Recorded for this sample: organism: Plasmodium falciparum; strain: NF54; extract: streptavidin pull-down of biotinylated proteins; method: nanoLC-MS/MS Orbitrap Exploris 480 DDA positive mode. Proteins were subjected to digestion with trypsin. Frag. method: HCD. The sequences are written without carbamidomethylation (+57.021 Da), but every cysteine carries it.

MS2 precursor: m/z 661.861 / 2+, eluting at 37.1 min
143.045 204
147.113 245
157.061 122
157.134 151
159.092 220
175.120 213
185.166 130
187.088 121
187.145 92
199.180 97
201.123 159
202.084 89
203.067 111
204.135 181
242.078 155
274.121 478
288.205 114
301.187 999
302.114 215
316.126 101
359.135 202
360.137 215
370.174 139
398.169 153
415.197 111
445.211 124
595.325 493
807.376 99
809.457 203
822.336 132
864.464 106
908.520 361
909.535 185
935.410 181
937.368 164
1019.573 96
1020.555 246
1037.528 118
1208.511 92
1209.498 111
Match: GGSNVVTLPFGFK
Estimated probability: 99%
Other candidates: none
PTMs: none
Calculated monoisotopic mass: 1321.7030 Da
Backbone bonds with an ion: 6 of 12
Order taken from the database: G1-S3, T7-L8, P9-F12
Ion assignments: {"147.113": "y1", "595.325": "y5", "809.457": "y7", "908.520": "y8", "202.084": "b3", "316.126": "b4", "415.197": "b5", "398.169": "b5-NH3"}